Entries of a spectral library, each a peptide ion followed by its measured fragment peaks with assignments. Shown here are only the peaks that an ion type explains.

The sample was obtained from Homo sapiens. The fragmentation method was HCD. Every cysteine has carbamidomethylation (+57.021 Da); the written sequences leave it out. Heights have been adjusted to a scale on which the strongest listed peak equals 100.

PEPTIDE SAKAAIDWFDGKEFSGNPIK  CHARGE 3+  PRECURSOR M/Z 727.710
Peak: 120.082, Intensity: 21 immonium F
Peak: 129.104, Intensity: 28 y(1)-H2O
Peak: 147.114, Intensity: 17 y(1)
Peak: 159.093, Intensity: 66 immonium W
Peak: 256.168, Intensity: 12 AAI internal
Peak: 357.253, Intensity: 23 y(3)
Peak: 371.196, Intensity: 12 AAID internal
Peak: 538.797, Intensity: 13 y(10)++
Peak: 596.307, Intensity: 14 y(11)++
Peak: 615.355, Intensity: 19 y(6)
Peak: 669.845, Intensity: 41 y(12)++
Peak: 762.424, Intensity: 18 y(7)
Peak: 762.885, Intensity: 51 y(13)++
Peak: 763.387, Intensity: 67 y(13)++ 13C
Peak: 820.399, Intensity: 100 y(14)++
Peak: 876.944, Intensity: 54 y(15)++
Peak: 877.444, Intensity: 65 y(15)++ 13C
Peak: 891.467, Intensity: 24 y(8)
Peak: 912.470, Intensity: 12 y(16)++
Peak: 947.978, Intensity: 27 y(17)++
Peak: 1076.582, Intensity: 15 y(10)
Peak: 1191.606, Intensity: 17 y(11)
ID confidence: almost certain, 99%

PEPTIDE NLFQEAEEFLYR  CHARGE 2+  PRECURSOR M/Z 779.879
Peak: 158.092, Intensity: 7 y(1)-NH3
Peak: 175.119, Intensity: 22 y(1)
Peak: 200.139, Intensity: 93 a(2)
Peak: 228.133, Intensity: 61 b(2)
Peak: 258.108, Intensity: 7 QE internal
Peak: 276.133, Intensity: 21 FQ internal
Peak: 338.180, Intensity: 14 y(2)
Peak: 357.188, Intensity: 7 b(3)-H2O
Peak: 375.202, Intensity: 42 b(3)
Peak: 405.174, Intensity: 9 FQE internal
Peak: 583.775, Intensity: 10 y(9)-H2O++
Peak: 598.335, Intensity: 24 y(4)
Peak: 727.375, Intensity: 29 y(5)
Peak: 856.418, Intensity: 36 y(6)
Peak: 927.454, Intensity: 82 y(7)
Peak: 1038.482, Intensity: 14 y(8)-H2O
Peak: 1056.496, Intensity: 100 y(8)
Peak: 1166.544, Intensity: 12 y(9)-H2O
Peak: 1167.533, Intensity: 36 y(9)-NH3
Peak: 1184.556, Intensity: 91 y(9)
Peak: 1331.624, Intensity: 82 y(10)
ID confidence: almost certain, 99%

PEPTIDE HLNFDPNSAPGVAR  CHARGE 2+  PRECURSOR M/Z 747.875
Peak: 110.072, Intensity: 24 immonium H
Peak: 175.119, Intensity: 5 y(1)
Peak: 223.155, Intensity: 34 a(2)
Peak: 228.134, Intensity: 3 LN internal
Peak: 246.156, Intensity: 2 y(2)
Peak: 251.150, Intensity: 56 b(2)
Peak: 347.182, Intensity: 17 b(3)-H2O
Peak: 365.191, Intensity: 6 b(3)
Peak: 434.733, Intensity: 3 y(9)++
Peak: 482.270, Intensity: 4 y(5)-NH3
Peak: 484.267, Intensity: 4 a(4)
Peak: 499.298, Intensity: 10 y(5)
Peak: 512.263, Intensity: 6 b(4)
Peak: 570.334, Intensity: 3 y(6)
Peak: 609.282, Intensity: 3 b(5)-H2O
Peak: 610.266, Intensity: 5 b(5)-NH3
Peak: 627.287, Intensity: 32 b(5)
Peak: 657.369, Intensity: 4 y(7)
Peak: 738.870, Intensity: 9 parent-H2O++
Peak: 739.369, Intensity: 12 parent-NH3++
Peak: 771.413, Intensity: 2 y(8)
Peak: 851.441, Intensity: 3 y(9)-NH3
Peak: 868.462, Intensity: 100 y(9)
Peak: 983.494, Intensity: 15 y(10)
Peak: 996.453, Intensity: 4 b(9)
Peak: 1130.556, Intensity: 14 y(11)
Peak: 1227.573, Intensity: 4 y(12)-NH3
Peak: 1244.602, Intensity: 52 y(12)
Peak: 1357.685, Intensity: 10 y(13)
ID confidence: almost certain, 99%

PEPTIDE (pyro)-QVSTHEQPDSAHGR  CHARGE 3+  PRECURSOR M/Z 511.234
Peak: 101.071, Intensity: 9 immonium Q
Peak: 102.055, Intensity: 17 immonium E
Peak: 110.072, Intensity: 67 immonium H
Peak: 171.076, Intensity: 13 ST-H2O internal
Peak: 175.119, Intensity: 17 y(1)
Peak: 183.113, Intensity: 65 a(2)
Peak: 185.093, Intensity: 10 PD-CO internal
Peak: 185.103, Intensity: 51 y(3)++
Peak: 189.087, Intensity: 11 ST internal
Peak: 211.108, Intensity: 14 b(2)
Peak: 213.087, Intensity: 36 PD internal
Peak: 220.622, Intensity: 10 y(4)++
Peak: 232.140, Intensity: 46 y(2)
Peak: 239.114, Intensity: 11 TH internal
Peak: 264.138, Intensity: 33 y(5)++
Peak: 267.109, Intensity: 14 HE internal
Peak: 282.108, Intensity: 14 PDS-H2O internal
Peak: 298.140, Intensity: 9 b(3)
Peak: 300.119, Intensity: 20 PDS internal
Peak: 361.172, Intensity: 14 y(7)-H2O++
Peak: 369.199, Intensity: 72 y(3)
Peak: 370.178, Intensity: 56 y(7)++
Peak: 425.203, Intensity: 9 y(8)-H2O++
Peak: 425.695, Intensity: 13 y(8)-NH3++
Peak: 440.236, Intensity: 36 y(4)
Peak: 441.201, Intensity: 9 y(12)+++
Peak: 505.230, Intensity: 19 parent-H2O+++
Peak: 505.561, Intensity: 27 parent-NH3+++
Peak: 508.252, Intensity: 16 a(5)
Peak: 527.269, Intensity: 100 y(5)
Peak: 536.247, Intensity: 23 b(5)
Peak: 567.258, Intensity: 22 y(10)++
Peak: 642.295, Intensity: 46 y(6)
Peak: 661.296, Intensity: 11 y(12)++
Peak: 665.289, Intensity: 43 b(6)
Peak: 739.349, Intensity: 57 y(7)
Peak: 765.353, Intensity: 10 a(7)
Peak: 793.347, Intensity: 85 b(7)
Peak: 867.408, Intensity: 9 y(8)
Peak: 996.449, Intensity: 9 y(9)
Peak: 1005.423, Intensity: 11 b(9)
ID confidence: almost certain, 99%